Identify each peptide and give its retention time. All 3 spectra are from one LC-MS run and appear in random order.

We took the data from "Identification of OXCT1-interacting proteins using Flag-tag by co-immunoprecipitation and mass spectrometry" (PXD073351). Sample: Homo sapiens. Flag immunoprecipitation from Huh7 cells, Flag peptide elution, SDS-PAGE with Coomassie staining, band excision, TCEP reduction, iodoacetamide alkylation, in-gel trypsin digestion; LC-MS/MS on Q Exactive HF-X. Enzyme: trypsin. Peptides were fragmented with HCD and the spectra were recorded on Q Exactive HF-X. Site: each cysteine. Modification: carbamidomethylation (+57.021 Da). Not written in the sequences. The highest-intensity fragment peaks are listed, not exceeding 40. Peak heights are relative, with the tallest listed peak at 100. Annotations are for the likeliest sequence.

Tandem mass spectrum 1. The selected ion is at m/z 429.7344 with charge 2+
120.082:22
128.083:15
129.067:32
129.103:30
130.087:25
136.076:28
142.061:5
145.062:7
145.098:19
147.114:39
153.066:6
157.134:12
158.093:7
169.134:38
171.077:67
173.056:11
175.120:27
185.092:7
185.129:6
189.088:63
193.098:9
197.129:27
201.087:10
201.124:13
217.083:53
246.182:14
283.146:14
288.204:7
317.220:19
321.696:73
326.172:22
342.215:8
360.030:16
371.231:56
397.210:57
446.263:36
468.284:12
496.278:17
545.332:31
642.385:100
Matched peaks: y1 +K 147.11; y2 +V 246.18; y3 +A 317.22; y4 +E 446.26; y5 +V 545.33; y6 +P 642.39; y6(2+) 321.70; b2 +TD 217.08; y1-18 129.10; y1-17 130.09; a2 189.09; internal-PV-28 169.13; internal-PV 197.13; internal-EA 201.09; internal-PVE 326.17; internal-PVEA 397.21; internal-PVEAV 496.28
Top candidate: TDPVEAVK
Reliability: 0.99
RT: 34.2 min

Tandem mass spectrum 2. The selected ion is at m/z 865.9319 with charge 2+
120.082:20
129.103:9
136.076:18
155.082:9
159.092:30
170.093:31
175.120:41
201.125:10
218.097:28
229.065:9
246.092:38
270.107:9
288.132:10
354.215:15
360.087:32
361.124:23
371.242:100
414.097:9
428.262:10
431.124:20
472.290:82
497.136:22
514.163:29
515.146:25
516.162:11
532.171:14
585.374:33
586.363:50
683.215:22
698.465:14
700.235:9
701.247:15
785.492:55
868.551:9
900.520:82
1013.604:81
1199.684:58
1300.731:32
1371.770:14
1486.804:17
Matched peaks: y1 +R 175.12; y3 +PV 371.24; y4 +T 472.29; y5 +L 585.37; y6 +L 698.47; y7 +S 785.49; y8 +D 900.52; y9 +L 1013.60; y10 +W 1199.68; y11 +T 1300.73; y12 +A 1371.77; y13 +D 1486.80; b3 +N(-17.03)M(+15.99)D 360.09; b4 +A 431.12; b5 +T 532.17; y3-17 354.22; b4-17 414.10; b5-18 514.16; b5-17 515.15; internal-SL 201.13; immonium W 159.09
Top candidate: N(-17.03)M(+15.99)DATWLDSLLTPVR
Reliability: 0.90
RT: 57.7 min

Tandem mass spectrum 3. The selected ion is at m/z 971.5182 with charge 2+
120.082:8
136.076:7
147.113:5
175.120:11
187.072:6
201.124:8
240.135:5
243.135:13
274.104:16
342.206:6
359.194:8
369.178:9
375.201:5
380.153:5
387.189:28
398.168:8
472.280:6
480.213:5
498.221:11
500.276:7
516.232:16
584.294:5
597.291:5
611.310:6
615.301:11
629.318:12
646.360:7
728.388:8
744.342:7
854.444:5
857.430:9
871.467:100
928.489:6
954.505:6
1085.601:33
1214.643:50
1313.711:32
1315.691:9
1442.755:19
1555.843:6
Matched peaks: y1 +R 175.12; y3 +AE 375.20; y6 +GTL 646.36; y8 +PQ 871.47; y10 +LT 1085.60; y11 +E 1214.64; y12 +V 1313.71; y13 +E 1442.76; y14 +L 1555.84; b2 +LS 201.12; b4 +GE 387.19; b5 +L 500.28; b6 +E 629.32; b7 +V 728.39; b8 +E 857.43; y8-17 854.44; y9-18 954.51; b3-18 240.14; b4-18 369.18; b6-18 611.31; a4 359.19; a5 472.28; internal-GE 187.07; internal-EL 243.14; internal-SGE 274.10; internal-LEV 342.21
Top candidate: LSGELEVELTPQGTLAER
Reliability: 0.99
RT: 48.2 min